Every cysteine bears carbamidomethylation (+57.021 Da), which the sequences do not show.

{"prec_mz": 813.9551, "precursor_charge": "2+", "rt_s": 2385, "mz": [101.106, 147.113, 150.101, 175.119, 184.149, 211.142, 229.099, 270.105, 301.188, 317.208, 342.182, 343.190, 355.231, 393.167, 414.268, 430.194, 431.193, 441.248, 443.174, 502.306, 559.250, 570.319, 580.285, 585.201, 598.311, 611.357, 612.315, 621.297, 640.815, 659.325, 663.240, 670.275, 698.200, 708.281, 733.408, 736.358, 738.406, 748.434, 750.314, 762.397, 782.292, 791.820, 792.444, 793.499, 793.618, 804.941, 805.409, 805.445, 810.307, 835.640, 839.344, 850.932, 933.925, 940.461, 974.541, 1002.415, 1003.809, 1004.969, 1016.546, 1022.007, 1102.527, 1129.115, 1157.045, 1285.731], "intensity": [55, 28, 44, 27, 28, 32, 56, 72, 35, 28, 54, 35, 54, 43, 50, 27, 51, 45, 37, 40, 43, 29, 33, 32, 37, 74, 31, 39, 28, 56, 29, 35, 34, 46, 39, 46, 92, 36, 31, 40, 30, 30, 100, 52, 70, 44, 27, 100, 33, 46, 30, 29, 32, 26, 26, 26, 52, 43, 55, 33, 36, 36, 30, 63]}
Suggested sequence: MPIVGLGTWK(carb)SPLGK
Reliability: 0.70
Not ruled out: MPIVGLGTWKSPLGK(carb), probability 0.15; another sequence or form, probability 0.15
The site of the modification is ambiguous.
Protein's organism: Homo sapiens
Measured neutral mass: 1625.896 Da
What each peak is, assuming the first: imm K 101.106; y1 147.113; b2 229.099; b3 342.182; y4 414.268; b4 441.248; b11-H2O++ 598.311; b6 611.357; y14++ 748.434; precursor-H2O++ 804.941; precursor-NH3++ 805.445; y9 1016.546; y12 1285.731

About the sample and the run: The sample material stems from Homo sapiens. Sample conditions: strain: HepaRG; material: differentiated HepaRG cells. enzyme=trypsin. Mass spectrometer used: 6550 iFunnel Q-TOF LC/MS.